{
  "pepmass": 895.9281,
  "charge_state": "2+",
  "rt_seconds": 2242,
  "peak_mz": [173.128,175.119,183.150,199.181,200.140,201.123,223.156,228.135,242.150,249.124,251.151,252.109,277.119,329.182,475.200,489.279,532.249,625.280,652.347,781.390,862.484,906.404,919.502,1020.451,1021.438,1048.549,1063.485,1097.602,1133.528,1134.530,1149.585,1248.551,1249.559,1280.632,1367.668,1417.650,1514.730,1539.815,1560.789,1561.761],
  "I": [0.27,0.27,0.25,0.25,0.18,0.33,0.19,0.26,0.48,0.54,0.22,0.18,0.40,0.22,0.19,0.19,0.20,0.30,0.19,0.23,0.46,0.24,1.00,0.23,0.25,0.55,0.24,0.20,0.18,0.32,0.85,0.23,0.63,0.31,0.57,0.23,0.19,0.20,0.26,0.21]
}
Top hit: EFFSMTEGPLYNSIR
Probability: 99%
Mods: none; Formula: C81H119N19O25S; Theoretical neutral mass: 1789.8345 Da; Precursor mass error: +4.0 ppm; Matched intensity: 48%; Order taken from the database: E1-F2, P9-L10, N12-I14
Ion assignments:
m/z 173.128: internal-SI-28
m/z 175.119: y1
m/z 201.123: internal-SI
m/z 249.124: a2
m/z 277.119: b2
m/z 489.279: y4
m/z 652.347: y5
m/z 862.484: y7
m/z 919.502: y8
m/z 1048.549: y9
m/z 1149.585: y10
m/z 1280.632: y11
m/z 1367.668: y12
m/z 1514.730: y13

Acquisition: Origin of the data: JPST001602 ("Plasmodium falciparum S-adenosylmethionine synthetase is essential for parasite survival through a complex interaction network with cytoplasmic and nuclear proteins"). Conditions of this sample: organism: Plasmodium falciparum; strain: NF54; extract: streptavidin pull-down of biotinylated proteins; method: nanoLC-MS/MS Orbitrap Exploris 480 DDA positive mode. Digestion enzyme: trypsin. Fragmentation | HCD.